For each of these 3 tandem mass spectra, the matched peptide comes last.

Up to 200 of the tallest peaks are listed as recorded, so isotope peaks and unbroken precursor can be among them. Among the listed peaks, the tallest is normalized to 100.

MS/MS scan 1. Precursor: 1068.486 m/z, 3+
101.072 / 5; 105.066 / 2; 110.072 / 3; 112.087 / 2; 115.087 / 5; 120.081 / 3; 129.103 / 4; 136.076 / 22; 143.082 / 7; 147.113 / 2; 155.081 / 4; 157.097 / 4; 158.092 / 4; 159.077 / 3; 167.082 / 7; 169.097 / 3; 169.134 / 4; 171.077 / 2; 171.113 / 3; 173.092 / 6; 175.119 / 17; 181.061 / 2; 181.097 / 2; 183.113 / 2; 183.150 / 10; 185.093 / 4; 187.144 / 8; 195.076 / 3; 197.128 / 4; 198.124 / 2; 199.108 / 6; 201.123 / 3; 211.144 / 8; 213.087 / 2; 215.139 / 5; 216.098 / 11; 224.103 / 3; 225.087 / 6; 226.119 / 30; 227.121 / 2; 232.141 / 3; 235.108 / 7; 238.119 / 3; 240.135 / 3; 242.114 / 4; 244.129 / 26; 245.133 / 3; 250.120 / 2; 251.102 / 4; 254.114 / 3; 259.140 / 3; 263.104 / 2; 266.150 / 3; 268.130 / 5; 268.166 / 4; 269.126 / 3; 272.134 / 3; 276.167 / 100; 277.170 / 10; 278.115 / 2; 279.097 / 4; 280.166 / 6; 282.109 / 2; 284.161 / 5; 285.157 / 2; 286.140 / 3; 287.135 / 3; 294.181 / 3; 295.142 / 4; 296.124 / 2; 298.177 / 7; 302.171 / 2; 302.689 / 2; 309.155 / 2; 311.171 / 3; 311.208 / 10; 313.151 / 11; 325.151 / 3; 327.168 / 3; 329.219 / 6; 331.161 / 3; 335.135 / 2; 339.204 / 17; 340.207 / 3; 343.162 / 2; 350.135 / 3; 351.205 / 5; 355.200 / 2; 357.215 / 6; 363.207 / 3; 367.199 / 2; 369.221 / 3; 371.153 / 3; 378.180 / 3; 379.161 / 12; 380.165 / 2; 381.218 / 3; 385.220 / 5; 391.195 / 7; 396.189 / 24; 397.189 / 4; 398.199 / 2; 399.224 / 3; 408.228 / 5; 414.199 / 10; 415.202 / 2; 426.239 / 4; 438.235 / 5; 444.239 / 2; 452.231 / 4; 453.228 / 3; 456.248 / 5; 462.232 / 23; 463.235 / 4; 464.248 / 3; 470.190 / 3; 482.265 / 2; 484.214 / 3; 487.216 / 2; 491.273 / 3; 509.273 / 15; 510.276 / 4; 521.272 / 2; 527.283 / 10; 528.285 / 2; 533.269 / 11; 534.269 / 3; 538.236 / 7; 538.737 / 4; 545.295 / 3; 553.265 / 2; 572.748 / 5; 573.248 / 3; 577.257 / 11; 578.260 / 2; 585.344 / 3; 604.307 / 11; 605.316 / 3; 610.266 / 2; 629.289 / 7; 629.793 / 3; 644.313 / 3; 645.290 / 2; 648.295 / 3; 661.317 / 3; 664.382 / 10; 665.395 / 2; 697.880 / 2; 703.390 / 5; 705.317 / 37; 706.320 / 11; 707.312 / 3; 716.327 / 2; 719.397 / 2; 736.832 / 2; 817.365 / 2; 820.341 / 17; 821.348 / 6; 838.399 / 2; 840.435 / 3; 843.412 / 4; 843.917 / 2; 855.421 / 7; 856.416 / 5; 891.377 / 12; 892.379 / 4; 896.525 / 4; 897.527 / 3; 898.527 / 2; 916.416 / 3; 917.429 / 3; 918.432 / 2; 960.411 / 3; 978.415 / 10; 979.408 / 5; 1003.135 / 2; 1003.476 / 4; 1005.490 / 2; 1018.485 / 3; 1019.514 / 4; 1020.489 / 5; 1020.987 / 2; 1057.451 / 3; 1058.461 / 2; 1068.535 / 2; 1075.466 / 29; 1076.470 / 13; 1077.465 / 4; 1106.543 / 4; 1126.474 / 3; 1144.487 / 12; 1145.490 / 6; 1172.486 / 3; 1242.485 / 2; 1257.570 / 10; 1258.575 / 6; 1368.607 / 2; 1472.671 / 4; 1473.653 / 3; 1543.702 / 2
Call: AATISTPLSASNGLDYASQLS(+79.97)PSADGADADTR (0.99)
Labelled peaks:
  101.072 immonium Q
  112.087 immonium R-NH3
  115.087 a2
  136.076 immonium Y
  143.082 b2
  155.081 AT-H2O internal
  157.097 PS-CO internal
  158.092 y1-NH3
  159.077 SA internal
  167.082 PS-H2O internal
  171.113 GL internal
  173.092 AT internal
  175.119 y1
  181.097 TP-H2O internal
  183.113 IS-H2O internal
  183.150 PL-CO internal
  185.093 PS internal
  187.144 TI-CO internal
  197.128 TI-H2O internal
  199.108 TP internal
  201.123 IS internal
  211.144 PL internal
  215.139 TI internal
  216.098 SQ internal
  226.119 b3-H2O
  227.121 b3-H2O+i
  235.108 YA internal
  244.129 b3
  245.133 b3+i
  251.102 DY-CO internal
  259.140 y2-NH3
  268.130 STP-H2O internal
  269.126 ASQ-H2O internal
  276.167 y2
  277.170 y2+i
  279.097 DY internal
  280.166 PLS-H2O internal
  284.161 TIS-H2O internal
  285.157 NGL internal
  286.140 STP internal
  287.135 ASQ internal
  298.177 PLS internal
  302.171 TIS internal
  329.219 a4
  339.204 b4-H2O
  340.207 b4-H2O+i
  350.135 DYA internal
  357.215 b4
  391.195 y3
  399.224 ISTP internal
  426.239 b5-H2O
  456.248 PLSAS internal
  462.232 y4
  463.235 y4+i
  527.283 b6-H2O
  528.285 b6-H2O+i
  538.236 y11^2
  538.737 y11^2+i
  545.295 b6
  572.748 y12-H3PO4^2
  573.248 y12-H3PO4^2+i
  577.257 y5
  578.260 y5+i
  629.289 y13-H3PO4^2
  629.793 y13-H3PO4^2+i
  648.295 y6
  705.317 y7
  706.320 y7+i
  736.832 y15-H3PO4^2
  820.341 y8
  821.348 y8+i
  891.377 y9
  892.379 y9+i
  960.411 y10-H2O
  978.415 y10
  1057.451 y11-H2O
  1058.461 y11-H2O+i
  1075.466 y11
  1076.470 y11+i
  1077.465 y11+2i
  1144.487 y12-H3PO4
  1145.490 y12-H3PO4+i
  1172.486 y23-H2O^2
  1257.570 y13-H3PO4
  1258.575 y13-H3PO4+i
  1472.671 y15-H3PO4
  1543.702 y16-H3PO4

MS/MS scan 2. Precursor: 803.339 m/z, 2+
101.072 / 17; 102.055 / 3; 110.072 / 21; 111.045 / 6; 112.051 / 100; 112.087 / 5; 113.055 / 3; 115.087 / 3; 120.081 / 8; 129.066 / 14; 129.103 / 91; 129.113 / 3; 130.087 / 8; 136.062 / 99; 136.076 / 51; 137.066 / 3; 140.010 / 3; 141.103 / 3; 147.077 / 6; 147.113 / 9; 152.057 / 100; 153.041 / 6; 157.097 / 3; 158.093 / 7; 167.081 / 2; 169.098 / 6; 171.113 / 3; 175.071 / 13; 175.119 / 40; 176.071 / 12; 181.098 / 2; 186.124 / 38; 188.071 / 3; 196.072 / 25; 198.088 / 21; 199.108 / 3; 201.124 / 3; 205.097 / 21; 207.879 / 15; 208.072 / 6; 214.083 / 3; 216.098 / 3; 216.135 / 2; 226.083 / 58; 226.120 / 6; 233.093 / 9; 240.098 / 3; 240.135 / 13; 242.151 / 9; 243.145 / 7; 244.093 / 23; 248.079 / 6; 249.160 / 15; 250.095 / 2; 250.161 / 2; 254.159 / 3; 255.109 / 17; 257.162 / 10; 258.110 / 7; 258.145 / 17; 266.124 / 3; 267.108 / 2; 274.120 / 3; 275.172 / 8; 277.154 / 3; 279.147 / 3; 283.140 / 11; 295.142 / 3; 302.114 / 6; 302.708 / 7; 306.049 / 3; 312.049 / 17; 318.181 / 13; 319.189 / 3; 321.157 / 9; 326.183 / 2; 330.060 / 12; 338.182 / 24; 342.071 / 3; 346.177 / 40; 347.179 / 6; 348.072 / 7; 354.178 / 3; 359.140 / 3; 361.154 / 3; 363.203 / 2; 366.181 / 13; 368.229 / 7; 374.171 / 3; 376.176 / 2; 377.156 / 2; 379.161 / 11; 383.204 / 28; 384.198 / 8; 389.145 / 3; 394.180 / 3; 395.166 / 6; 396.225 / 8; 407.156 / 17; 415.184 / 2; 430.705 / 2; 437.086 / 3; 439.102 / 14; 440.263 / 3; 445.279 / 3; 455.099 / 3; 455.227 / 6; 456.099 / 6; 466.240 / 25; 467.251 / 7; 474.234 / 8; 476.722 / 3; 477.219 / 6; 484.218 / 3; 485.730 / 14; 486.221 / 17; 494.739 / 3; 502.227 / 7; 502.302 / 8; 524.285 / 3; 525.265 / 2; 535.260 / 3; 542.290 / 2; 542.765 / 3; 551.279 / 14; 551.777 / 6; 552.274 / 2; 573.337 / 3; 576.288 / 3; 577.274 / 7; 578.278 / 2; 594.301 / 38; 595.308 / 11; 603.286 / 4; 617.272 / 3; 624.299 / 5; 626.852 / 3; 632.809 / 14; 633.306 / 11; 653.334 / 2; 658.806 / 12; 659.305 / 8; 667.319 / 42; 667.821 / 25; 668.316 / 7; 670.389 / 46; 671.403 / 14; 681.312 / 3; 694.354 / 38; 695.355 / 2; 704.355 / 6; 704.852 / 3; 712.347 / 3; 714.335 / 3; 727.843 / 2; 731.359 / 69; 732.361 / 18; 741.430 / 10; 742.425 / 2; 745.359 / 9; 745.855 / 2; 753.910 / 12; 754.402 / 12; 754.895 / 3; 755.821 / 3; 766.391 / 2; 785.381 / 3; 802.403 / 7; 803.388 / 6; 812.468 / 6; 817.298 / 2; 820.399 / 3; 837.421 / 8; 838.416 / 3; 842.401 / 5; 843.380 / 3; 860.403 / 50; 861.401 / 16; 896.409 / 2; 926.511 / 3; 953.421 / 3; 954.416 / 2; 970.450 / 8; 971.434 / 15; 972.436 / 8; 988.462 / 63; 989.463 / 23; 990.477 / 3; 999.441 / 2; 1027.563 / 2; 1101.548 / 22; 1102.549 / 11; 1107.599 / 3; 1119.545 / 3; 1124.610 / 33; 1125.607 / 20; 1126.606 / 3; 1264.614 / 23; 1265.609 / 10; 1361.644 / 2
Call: SSS(+79.97)YLQEHQQYR (0.99)
Labelled peaks:
  101.072 immonium Q
  102.055 immonium E
  110.072 immonium H
  112.087 immonium R-NH3
  129.113 immonium R
  136.076 immonium Y
  147.077 a2
  158.093 y1-NH3
  175.071 b2
  175.119 y1
  244.093 b3-H3PO4
  321.157 y2-NH3
  338.182 y2
  342.071 b3
  377.156 QEH-H2O internal
  395.166 QEH internal
  407.156 b4-H3PO4
  430.705 y6^2
  466.240 y3
  485.730 y7-H2O^2
  486.221 y7-NH3^2
  494.739 y7^2
  542.765 y8-NH3^2
  551.279 y8^2
  551.777 y8^2+i
  552.274 y8^2+2i
  576.288 y4-H2O
  577.274 y4-NH3
  578.278 y4-NH3+i
  594.301 y4
  595.308 y4+i
  624.299 y9-NH3^2
  632.809 y9^2
  633.306 y9^2+i
  667.319 y10-H3PO4^2
  667.821 y10-H3PO4^2+i
  714.335 y5-NH3
  731.359 y5
  732.361 y5+i
  842.401 y6-H2O
  843.380 y6-NH3
  860.403 y6
  861.401 y6+i
  970.450 y7-H2O
  971.434 y7-NH3
  972.436 y7-NH3+i
  988.462 y7
  989.463 y7+i
  1101.548 y8
  1102.549 y8+i
  1264.614 y9
  1265.609 y9+i

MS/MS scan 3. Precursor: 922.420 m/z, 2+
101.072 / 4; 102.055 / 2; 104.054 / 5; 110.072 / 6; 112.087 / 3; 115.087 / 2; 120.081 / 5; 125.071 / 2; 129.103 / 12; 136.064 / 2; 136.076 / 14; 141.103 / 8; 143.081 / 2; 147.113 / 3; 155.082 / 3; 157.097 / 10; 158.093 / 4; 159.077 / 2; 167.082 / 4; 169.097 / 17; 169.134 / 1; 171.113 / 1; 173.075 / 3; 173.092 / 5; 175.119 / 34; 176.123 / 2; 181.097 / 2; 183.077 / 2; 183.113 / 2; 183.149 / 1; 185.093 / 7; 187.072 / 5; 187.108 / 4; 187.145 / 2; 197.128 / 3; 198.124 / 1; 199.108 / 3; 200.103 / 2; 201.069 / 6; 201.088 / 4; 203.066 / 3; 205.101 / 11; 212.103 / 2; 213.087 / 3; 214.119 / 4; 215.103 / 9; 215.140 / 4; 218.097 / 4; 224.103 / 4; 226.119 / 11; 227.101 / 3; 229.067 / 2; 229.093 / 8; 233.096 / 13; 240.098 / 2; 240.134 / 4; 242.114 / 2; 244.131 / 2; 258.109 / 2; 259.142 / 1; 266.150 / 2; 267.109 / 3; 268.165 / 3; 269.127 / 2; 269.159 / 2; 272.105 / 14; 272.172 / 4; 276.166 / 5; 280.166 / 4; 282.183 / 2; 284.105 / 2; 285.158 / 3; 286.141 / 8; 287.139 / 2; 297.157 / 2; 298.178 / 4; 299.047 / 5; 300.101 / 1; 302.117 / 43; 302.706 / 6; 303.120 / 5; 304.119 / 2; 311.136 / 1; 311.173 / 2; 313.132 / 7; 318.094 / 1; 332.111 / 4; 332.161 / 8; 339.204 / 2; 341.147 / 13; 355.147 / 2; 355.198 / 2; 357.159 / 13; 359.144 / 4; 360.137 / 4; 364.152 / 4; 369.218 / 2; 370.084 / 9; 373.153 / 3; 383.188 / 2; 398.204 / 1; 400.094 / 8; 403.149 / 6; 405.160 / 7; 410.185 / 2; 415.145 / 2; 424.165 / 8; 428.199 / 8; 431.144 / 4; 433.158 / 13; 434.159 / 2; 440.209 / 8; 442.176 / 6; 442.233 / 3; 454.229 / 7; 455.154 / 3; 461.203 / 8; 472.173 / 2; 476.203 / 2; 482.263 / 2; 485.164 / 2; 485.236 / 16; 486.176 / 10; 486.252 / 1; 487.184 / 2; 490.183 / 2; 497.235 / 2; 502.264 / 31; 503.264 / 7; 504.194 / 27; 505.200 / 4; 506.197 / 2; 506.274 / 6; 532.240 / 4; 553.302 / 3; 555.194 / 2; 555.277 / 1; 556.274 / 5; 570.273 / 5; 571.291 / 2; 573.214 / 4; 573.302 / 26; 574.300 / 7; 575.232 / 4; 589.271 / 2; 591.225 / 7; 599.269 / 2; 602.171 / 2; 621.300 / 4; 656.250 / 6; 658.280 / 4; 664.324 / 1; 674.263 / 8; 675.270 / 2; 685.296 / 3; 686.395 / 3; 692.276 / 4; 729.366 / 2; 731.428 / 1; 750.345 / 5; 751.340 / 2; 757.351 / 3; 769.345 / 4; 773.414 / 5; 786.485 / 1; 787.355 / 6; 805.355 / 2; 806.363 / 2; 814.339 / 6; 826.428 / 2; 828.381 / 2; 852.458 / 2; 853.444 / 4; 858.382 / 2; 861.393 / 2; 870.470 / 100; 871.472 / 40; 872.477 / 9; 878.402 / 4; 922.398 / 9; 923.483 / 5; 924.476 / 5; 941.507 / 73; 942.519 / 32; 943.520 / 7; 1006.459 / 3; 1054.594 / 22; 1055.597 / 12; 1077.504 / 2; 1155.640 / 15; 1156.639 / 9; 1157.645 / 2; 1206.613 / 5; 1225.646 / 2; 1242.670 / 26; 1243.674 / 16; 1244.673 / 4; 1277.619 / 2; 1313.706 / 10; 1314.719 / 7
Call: TMS(+79.97)MASTIAPSIAPTER (0.98)
Labelled peaks:
  102.055 immonium E
  104.054 immonium M
  112.087 immonium R-NH3
  141.103 AP-CO internal
  157.097 PS-CO internal
  158.093 y1-NH3
  159.077 AS internal
  167.082 PS-H2O internal
  169.097 AP internal
  171.113 PT-CO internal
  175.119 y1
  176.123 y1+i
  181.097 PT-H2O internal
  185.093 PS internal
  187.145 TI-CO internal
  197.128 TI-H2O internal
  199.108 PT internal
  205.101 a2
  215.140 TI internal
  233.096 b2
  280.166 PSI-H2O internal
  282.183 IAP internal
  287.139 y2-NH3
  298.178 PSI internal
  299.047 MS(+79.97) internal
  302.117 b3-H3PO4
  303.120 b3-H3PO4+i
  370.084 S(+79.97)MA internal
  400.094 b3
  433.158 b4-H3PO4
  434.159 b4-H3PO4+i
  485.236 y4-NH3
  502.264 y4
  503.264 y4+i
  504.194 b5-H3PO4
  505.200 b5-H3PO4+i
  556.274 y5-NH3
  573.302 y5
  574.300 y5+i
  591.225 b6-H3PO4
  602.171 b5
  692.276 b7-H3PO4
  773.414 y7
  805.355 b8-H3PO4
  852.458 y8-H2O
  853.444 y8-NH3
  870.470 y8
  871.472 y8+i
  872.477 y8+2i
  941.507 y9
  1054.594 y10
  1055.597 y10+i
  1155.640 y11
  1156.639 y11+i
  1157.645 y11+2i
  1225.646 y12-NH3
  1242.670 y12
  1243.674 y12+i
  1244.673 y12+2i
  1313.706 y13
  1314.719 y13+i

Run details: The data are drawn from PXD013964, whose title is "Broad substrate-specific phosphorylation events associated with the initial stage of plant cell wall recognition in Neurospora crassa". Species sampled: Neurospora crassa. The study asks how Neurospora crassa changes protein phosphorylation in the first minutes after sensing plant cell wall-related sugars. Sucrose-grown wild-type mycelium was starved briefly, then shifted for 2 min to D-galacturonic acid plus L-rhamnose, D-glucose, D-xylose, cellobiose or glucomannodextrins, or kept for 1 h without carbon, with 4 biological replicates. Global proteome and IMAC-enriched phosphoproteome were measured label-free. Cleavage enzyme: trypsin. Acquired on Q Exactive.